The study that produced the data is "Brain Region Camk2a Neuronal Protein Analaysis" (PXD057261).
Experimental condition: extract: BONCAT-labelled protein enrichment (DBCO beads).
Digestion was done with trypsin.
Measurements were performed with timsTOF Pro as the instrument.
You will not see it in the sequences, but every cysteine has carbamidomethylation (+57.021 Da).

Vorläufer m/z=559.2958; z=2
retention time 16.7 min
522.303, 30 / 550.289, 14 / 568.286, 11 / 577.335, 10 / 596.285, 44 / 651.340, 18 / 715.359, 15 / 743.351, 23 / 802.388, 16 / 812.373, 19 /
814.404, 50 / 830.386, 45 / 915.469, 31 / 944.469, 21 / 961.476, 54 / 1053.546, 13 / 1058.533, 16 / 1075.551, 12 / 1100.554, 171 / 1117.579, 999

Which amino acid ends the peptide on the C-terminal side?
Residue: arginine (R).

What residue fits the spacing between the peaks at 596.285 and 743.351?
A gap of 147.066 fits phenylalanine (F), residue mass 147.068.

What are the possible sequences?
RFYEFSIR - 99%

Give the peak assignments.
522.30 [y4], 550.29 [p-H2O^2], 568.29 [a4], 596.29 [b4], 651.34 [y5], 715.36 [a5], 743.35 [b5], 802.39 [a6], 812.37 [b6-H2O], 814.40 [y6], 830.39 [b6], 944.47 [y7-NH3], 961.48 [y7], 1117.58 [p]

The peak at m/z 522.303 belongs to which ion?
The signal at m/z 522.303 is annotated y4: the last 4 residues (FSIR), charge 1+.